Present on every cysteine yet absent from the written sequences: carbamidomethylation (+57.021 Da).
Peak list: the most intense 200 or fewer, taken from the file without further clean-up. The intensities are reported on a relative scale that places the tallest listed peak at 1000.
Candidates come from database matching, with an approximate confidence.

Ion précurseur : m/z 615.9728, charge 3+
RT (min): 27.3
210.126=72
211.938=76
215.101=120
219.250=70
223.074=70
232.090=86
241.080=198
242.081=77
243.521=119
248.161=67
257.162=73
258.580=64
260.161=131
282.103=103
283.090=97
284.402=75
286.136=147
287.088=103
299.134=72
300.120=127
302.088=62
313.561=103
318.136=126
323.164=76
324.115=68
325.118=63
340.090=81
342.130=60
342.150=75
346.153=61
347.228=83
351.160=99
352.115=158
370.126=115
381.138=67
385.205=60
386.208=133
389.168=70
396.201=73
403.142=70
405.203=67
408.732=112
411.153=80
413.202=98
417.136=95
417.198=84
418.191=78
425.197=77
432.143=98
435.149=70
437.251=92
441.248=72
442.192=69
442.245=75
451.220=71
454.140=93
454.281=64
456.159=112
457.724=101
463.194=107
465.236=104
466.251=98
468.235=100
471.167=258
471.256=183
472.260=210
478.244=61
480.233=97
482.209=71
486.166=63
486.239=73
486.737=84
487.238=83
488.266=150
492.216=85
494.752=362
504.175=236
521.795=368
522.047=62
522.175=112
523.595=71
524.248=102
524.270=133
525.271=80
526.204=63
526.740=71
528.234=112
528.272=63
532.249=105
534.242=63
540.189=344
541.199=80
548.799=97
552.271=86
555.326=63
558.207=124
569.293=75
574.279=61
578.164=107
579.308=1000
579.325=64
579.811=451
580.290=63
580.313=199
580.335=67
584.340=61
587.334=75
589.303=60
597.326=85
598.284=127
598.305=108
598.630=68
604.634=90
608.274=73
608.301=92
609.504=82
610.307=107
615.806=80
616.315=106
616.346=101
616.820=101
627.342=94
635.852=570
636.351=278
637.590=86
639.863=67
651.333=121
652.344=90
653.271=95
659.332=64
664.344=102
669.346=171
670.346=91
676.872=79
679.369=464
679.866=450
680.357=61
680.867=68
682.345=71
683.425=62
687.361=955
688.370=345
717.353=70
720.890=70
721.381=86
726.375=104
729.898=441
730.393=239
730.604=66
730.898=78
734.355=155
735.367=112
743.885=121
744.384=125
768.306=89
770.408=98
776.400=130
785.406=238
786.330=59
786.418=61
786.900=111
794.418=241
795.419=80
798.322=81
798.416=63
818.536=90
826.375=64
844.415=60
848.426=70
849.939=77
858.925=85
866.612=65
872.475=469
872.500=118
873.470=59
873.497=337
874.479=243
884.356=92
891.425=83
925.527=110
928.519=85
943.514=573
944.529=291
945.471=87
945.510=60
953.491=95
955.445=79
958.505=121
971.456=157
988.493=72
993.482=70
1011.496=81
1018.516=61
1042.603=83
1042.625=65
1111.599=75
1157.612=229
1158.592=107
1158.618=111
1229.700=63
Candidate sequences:
1) EEETSIDVAGKPNEVTK | almost certain, 98%
PTMs: none; Theoretical neutral mass: 1844.9004 Da; Precursor mass error: -2.0 ppm; Cleavages seen: 12 of 16; Source protein: Monocarboxylate transporter 1 (SLC16A1, P53985); Species: Homo sapiens; Precursor neutral mass: 1844.897 Da; Order not fixed by the main ion series: G10-K11, P12-E14, T16-K17
Fragment assignments: int DV (215.101), b_2-H2O (241.080), b_2-H2O isotope (242.081), y_2 (248.161), int AGK (257.162), int DVA (286.136), y_3 (347.228), b_3-H2O (370.126), int TSID (417.198), b_4-H2O (471.167), y_9++ (472.260), y_10++ (521.795), b_5-H2O (558.207), y_11++ (579.308), y_11++ isotope (579.811), y_11++ 2nd isotope (580.313), prec-NH3+++ (610.307), y_12-NH3++ (627.342), y_12++ (635.852), y_12++ isotope (636.351), y_6-H2O (669.346), y_6-H2O isotope (670.346), y_13++ (679.369), y_13++ isotope (679.866), y_6 (687.361), y_6 isotope (688.370), y_14-H2O++ (720.890), y_14-NH3++ (721.381), y_14++ (729.898), y_14++ isotope (730.393), y_14++ 2nd isotope (730.898), y_15-H2O++ (785.406), y_15++ (794.418), y_7-NH3 (798.416), y_16-H2O++ (849.939), y_16++ (858.925), y_8 (872.475), y_9-H2O (925.527), y_9 (943.514), y_10 (1042.603), y_11 (1157.612), y_11 isotope (1158.618)

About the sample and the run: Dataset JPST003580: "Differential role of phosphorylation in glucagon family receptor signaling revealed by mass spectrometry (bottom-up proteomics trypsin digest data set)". The biological source of the sample is Homo sapiens. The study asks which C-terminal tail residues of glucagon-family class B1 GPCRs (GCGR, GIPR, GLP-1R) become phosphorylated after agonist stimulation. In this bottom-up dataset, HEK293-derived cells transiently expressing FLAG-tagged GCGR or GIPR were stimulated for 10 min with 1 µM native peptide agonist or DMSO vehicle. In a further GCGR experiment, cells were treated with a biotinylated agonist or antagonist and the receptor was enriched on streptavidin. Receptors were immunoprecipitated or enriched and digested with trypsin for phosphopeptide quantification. Recorded for this sample: strain: FreeStyle 293-F; material: cells; treatment: glucagon (1-29); dose: 1 µM; time: 10 min. Proteolytic enzyme: trypsin.